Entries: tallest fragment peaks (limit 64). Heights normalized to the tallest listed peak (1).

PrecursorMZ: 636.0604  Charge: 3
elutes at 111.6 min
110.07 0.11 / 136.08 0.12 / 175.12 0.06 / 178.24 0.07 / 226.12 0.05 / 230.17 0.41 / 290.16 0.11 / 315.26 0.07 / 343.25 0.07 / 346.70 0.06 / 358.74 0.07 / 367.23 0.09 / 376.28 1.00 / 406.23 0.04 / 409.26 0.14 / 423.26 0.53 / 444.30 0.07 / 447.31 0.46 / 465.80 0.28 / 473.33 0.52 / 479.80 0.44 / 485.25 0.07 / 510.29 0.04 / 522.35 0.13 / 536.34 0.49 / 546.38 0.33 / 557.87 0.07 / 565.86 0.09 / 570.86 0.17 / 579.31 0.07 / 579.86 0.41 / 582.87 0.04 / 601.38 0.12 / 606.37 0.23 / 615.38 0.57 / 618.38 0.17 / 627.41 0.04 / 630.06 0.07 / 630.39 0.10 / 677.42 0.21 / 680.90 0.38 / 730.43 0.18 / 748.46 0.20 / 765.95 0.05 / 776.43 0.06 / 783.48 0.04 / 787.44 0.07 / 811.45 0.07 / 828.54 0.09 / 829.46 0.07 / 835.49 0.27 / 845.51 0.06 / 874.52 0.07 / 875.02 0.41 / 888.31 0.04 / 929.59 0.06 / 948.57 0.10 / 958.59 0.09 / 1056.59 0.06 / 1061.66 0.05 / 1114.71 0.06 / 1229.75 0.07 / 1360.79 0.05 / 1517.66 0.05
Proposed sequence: [TMT6plex]-K[TMT6plex]EELLSAMVAK[TMT6plex]
Confidence: 99%
Formula: C77[13C]12H155N16[15N]3O23S | Precursor mass error: +0.8 ppm | Backbone bonds with an ion: 9 of 10 | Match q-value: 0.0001 | From protein: Coronin (LOC101093982, A0ABI7WHQ9) | Residues: 891-901 | Neutral mass: 1905.159 Da | Stretches of unproven order: K1-E2
Matched peaks: 376.28 y1, 447.31 y2, 546.38 y3, 677.42 y4, 748.46 y5, 835.49 y6, 948.57 y7, 1061.66 y8, 358.74 b2²⁺, 845.51 b3, 423.26 b3²⁺, 958.59 b4, 479.80 b4²⁺, 536.34 b5²⁺, 579.86 b6²⁺, 1229.75 b7, 615.38 b7²⁺, 1360.79 b8, 680.90 b8²⁺, 730.43 b9²⁺, 765.95 b10²⁺, 570.86 b6-H2O²⁺, 606.37 b7-H2O²⁺, 630.06 precursor-H2O³⁺, 630.39 precursor-NH3³⁺, 230.17 intact tag

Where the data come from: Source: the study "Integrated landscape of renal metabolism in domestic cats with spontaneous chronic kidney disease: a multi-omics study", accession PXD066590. The sample derives from Felis catus. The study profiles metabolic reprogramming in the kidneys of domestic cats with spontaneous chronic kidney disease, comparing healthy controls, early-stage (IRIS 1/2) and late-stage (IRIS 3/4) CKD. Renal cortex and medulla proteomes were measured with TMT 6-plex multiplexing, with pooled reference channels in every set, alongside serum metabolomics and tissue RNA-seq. Sample details: material: kidney medulla. enzyme=trypsin. These spectra were measured on Orbitrap Fusion Lumos.